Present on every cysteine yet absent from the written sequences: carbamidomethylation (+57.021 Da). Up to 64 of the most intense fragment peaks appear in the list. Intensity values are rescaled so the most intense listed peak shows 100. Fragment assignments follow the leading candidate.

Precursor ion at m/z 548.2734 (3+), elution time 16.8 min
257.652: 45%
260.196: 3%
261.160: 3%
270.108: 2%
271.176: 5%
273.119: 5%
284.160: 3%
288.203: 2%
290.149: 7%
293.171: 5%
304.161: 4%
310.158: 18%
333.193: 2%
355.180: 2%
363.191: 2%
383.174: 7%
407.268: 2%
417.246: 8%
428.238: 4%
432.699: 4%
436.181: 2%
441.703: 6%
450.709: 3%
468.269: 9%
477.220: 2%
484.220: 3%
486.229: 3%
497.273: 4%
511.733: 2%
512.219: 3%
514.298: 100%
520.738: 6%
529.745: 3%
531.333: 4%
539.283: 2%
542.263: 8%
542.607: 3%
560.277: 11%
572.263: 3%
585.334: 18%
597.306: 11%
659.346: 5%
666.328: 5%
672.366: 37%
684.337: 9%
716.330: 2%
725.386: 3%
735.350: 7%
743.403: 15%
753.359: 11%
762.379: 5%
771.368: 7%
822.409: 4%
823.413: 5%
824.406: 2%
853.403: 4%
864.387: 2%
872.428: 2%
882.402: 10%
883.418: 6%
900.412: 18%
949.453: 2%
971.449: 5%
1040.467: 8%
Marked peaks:
304.161	y2+ +ER
417.246	y3+ +L
514.298	y4+ +P
257.652	y4++
585.334	y5+ +A
293.171	y5++
672.366	y6+ +S
743.403	y7+ +A
597.306	b3+ +IK(+226.08)E
684.337	b4+ +S
771.368	b5+ +S
900.412	b6+ +E
450.709	b6++
971.449	b7+ +A
486.229	b7++
529.745	b8++ +S
497.273	y4-NH3+
725.386	y7-H2O+
290.149	b3-H2O++
666.328	b4-H2O+
753.359	b5-H2O+
882.402	b6-H2O+
441.703	b6-H2O++
477.220	b7-H2O++
1040.467	b8-H2O+
520.738	b8-H2O++
484.220	internal-K(+226.08)E
Interpretation: IK(+226.08)ESSEASAPLER
Estimated probability: 90%
Chemical formula: C69H115N19O25S
Theoretical neutral mass: 1641.8032 Da
Intensity explained: 69%
Bond coverage: 9 of 12
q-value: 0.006
Precursor neutral mass: 1641.798 Da
Peptide ends: one end was not made by the enzyme

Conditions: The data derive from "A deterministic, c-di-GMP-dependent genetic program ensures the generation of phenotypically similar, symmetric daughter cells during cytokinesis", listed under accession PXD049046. The biological material was derived from Myxococcus xanthus. Experimental condition: material: cells; treatment: biotin 100 µM and cephalexin 35 µg/ml; time: 4 h; medium: 1% CTT liquid medium; extract: streptavidin enrichment of biotinylated proteins, on-bead tryptic digest. Proteins were proteolysed with trypsin. Note that the data were acquired on Orbitrap Exploris 480 with HCD fragmentation.